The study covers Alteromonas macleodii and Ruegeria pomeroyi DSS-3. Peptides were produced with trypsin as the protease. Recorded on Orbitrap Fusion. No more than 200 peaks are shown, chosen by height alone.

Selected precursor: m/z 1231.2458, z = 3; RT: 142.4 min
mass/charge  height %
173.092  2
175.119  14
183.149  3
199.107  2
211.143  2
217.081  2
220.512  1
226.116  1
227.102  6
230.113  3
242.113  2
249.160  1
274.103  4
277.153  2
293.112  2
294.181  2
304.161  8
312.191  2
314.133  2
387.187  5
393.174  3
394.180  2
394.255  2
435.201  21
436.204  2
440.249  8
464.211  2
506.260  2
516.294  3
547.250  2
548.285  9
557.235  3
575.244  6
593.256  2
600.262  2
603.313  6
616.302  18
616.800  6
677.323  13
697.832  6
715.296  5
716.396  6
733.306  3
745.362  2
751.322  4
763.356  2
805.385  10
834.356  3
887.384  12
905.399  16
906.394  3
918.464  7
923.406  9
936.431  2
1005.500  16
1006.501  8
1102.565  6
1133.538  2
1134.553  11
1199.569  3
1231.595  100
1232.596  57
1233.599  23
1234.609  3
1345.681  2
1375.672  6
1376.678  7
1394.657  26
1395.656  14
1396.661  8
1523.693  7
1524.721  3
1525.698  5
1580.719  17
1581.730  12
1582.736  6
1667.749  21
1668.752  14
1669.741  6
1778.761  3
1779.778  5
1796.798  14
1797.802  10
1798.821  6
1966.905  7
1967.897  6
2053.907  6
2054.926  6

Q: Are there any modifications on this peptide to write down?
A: Negative.

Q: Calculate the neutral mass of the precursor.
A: 3690.716 Da, found by subtracting 1.00728 from the m/z and multiplying the difference by 3.

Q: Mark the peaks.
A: 173.09 is b2, 175.12 is y1, 183.15 is int(PI-CO), 199.11 is int(PE-CO), 211.14 is int(PI), 217.08 is int(SE), 227.10 is int(PE), 230.11 is int(TQ), 242.11 is b3-H2O, 249.16 is int(YL-CO), 274.10 is int(SEG), 277.15 is int(YL), 293.11 is int(EY), 294.18 is int(PIT-H2O), 304.16 is y2, 312.19 is int(PIT), 314.13 is int(PES), 387.19 is int(SGLE), 393.17 is int(TQY), 435.20 is y3, 436.20 is y3 M+1, 440.25 is int(PITQ), 506.26 is int(ITQY), 548.29 is y4, 575.24 is b6-H2O, 593.26 is b6, 603.31 is int(PITQY), 616.30 is y10^2+, 616.80 is y10^2+ M+1, 677.32 is y5, 697.83 is y11^2+, 716.40 is int(PITQYL), 733.31 is b8-H2O, 751.32 is b8, 805.39 is y6, 834.36 is b9-H2O, 905.40 is b10-H2O, 906.39 is b10-H2O M+1, 918.46 is y7, 923.41 is b10, 1005.50 is y8, 1006.50 is y8 M+1, 1133.54 is b12, 1134.55 is y9, 1394.66 is y11, 1395.66 is y11 M+1, 1396.66 is y11 M+2, 1523.69 is y12, 1525.70 is b15, 1580.72 is y13, 1581.73 is y13 M+1, 1582.74 is y13 M+2, 1667.75 is y14, 1668.75 is y14 M+1, 1669.74 is y14 M+2, 1779.78 is y15-NH3, 1796.80 is y15, 1797.80 is y15 M+1, 1966.91 is y17, 1967.90 is y17 M+1

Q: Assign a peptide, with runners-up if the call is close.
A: TASEGFSATAPITQYLSGLESGEYPESLQEIMER (99%)